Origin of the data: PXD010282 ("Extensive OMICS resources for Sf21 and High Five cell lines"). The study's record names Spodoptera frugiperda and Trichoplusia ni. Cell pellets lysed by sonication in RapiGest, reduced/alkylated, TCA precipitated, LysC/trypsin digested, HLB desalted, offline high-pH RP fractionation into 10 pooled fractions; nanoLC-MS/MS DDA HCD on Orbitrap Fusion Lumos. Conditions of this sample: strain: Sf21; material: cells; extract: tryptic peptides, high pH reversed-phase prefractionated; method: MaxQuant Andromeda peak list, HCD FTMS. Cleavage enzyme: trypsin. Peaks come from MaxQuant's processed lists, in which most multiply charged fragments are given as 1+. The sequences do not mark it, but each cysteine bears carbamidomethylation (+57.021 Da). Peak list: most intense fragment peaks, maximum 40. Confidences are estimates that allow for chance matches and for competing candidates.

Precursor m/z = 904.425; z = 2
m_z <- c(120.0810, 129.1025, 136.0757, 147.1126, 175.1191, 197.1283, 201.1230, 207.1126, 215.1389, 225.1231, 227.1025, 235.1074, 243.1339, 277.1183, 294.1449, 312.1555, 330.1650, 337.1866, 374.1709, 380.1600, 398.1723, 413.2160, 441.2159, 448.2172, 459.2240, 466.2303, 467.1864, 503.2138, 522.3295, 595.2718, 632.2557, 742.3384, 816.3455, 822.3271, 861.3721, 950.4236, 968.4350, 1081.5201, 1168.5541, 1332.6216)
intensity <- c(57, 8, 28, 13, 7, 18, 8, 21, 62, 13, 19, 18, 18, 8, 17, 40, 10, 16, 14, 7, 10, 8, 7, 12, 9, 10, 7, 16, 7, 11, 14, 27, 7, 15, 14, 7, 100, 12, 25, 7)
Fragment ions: F immonium = 120.0810, y1-H2O = 129.1025, Y immonium = 136.0757, y1 = 147.1126, int IS = 201.1230, int SF-CO = 207.1126, a2 = 215.1389, b2-H2O = 225.1231, int PE = 227.1025, int SF = 235.1074, b2 = 243.1339, int EF = 277.1183, b3-H2O = 312.1555, b3 = 330.1650, y2 = 337.1866, int PEF = 374.1709, int SFY-H2O = 380.1600, int SFY = 398.1723, y3-H2O = 448.2172, b4-H2O = 459.2240, y3 = 466.2303, int PEFE = 503.2138, y4 = 595.2718, int PEFEE = 632.2557, y5 = 742.3384, int PEFEEW[Trp->Kynurenin] = 822.3271, y7-H2O = 950.4236, y7 = 968.4350, y8 = 1081.5201, y9 = 1168.5541
Call: EISFYSLPEFEEW[Trp->Kynurenin]K
Reliability: fairly high, 90%
Next best: n/a
Modified residues: oxidation to kynurenine on W13
Monoisotopic mass: 1806.8352 Da
Matched intensity: 86%
Cleavages seen: 10 of 13
Precursor neutral mass: 1806.835 Da